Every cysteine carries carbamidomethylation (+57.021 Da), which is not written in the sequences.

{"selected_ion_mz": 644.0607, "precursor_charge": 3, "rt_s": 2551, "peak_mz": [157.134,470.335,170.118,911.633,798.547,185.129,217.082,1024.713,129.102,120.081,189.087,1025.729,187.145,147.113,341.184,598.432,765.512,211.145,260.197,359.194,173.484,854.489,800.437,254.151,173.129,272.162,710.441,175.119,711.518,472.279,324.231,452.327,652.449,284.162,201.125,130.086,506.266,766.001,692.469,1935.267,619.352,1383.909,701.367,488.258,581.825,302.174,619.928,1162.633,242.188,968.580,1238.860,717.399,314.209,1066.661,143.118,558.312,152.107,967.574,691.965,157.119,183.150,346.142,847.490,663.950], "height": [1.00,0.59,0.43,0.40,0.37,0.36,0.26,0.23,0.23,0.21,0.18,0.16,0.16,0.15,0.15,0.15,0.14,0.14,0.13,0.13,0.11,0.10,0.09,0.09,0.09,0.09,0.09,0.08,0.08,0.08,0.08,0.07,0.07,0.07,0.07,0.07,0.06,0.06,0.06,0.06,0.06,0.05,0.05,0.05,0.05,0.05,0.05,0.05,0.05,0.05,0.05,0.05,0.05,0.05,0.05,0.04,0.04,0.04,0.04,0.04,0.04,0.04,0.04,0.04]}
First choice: ALSEFGSK[hydroxyisobutyryl]IISLKPIIK
Confidence in the match: very likely
Mass error: +2.7 ppm | Intensity explained: 73% | Observed mass: 1929.160 Da | Residues the ladder does not order: A1-L2, E4-S7
Fragment assignments: imm(F) 120.081 | y(1)-H2O 129.102 | y(1)-NH3 130.086 | y(1) 147.113 | a(2) 157.134 | int. LS-CO 173.129 | int. PI-CO 183.150 | b(2) 185.129 | y(3)++ 187.145 | int. SE-CO 189.087 | int. LS 201.125 | int. PI 211.145 | int. SE 217.082 | y(2)-H2O 242.188 | b(3)-H2O 254.151 | y(2) 260.197 | b(3) 272.162 | int. SK[hydroxyisobutyryl]-H2O 284.162 | int. SK[hydroxyisobutyryl] 302.174 | int. IIS 314.209 | int. PII 324.231 | int. GSK[hydroxyisobutyryl]-H2O 341.184 | int. GSK[hydroxyisobutyryl] 359.194 | y(4)-H2O 452.327 | y(4) 470.335 | int. GSK[hydroxyisobutyryl]I 472.279 | int. FGSK[hydroxyisobutyryl] 506.266 | b(10)-NH3++ 558.312 | y(5) 598.432 | y(10)++ 619.928 | y(6) 711.518 | y(7) 798.547 | y(8) 911.633 | y(9) 1024.713 | y(10) 1238.860

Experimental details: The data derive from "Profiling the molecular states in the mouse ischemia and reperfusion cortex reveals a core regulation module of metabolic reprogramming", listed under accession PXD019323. Origin (species): Mus musculus. The proteins were cleaved with trypsin. Note that the data were acquired on Q Exactive Plus with HCD fragmentation.